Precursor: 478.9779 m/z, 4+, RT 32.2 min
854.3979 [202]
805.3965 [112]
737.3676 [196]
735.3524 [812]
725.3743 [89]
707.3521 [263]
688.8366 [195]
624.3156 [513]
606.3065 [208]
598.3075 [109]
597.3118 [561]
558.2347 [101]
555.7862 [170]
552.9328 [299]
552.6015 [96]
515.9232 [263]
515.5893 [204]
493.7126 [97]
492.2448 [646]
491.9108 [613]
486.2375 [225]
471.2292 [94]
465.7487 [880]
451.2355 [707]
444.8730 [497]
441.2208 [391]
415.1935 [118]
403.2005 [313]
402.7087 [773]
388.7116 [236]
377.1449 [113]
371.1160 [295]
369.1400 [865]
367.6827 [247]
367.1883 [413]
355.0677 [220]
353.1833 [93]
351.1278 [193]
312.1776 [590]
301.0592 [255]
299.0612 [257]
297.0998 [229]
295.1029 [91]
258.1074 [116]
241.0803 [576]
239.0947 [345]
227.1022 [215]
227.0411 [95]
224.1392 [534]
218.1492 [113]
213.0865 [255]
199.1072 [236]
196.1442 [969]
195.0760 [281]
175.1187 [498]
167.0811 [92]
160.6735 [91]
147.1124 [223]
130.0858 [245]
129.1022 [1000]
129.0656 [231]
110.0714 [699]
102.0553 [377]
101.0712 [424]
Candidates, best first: {"[-17.0265]-QEQAPEHKQEQGVEHR": "confident, 99%"}
Modifications: cyclisation to pyroglutamate on the N-terminus
Calculated monoisotopic mass: 1911.8824 Da
Protein match: Acrosin-binding protein (ACRBP, Q8NEB7)
Location: 189-204
Order taken from the database: Q1-E2, K8-E10, G12-V13
Labelled peaks: 175.1187 y1; 312.1776 y2; 441.2208 y3; 597.3118 y5; 725.3743 y6; 555.7862 y9++; 624.3156 y10++; 688.8366 y11++; 737.3676 y12++; 491.9108 y12+++; 515.5893 y13+++; 241.0803 b2; 369.1400 b3; 707.3521 y6-H2O; 351.1278 b3-H2O; 213.0865 a2; 101.0712 immonium Q; 102.0553 immonium E; 110.0714 immonium H; 492.2448 y12+++ iso1; 515.9232 y13+++ iso1

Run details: Material from Homo sapiens was analysed. Recorded for this sample: material: ejaculated spermatozoa. These are HCD spectra.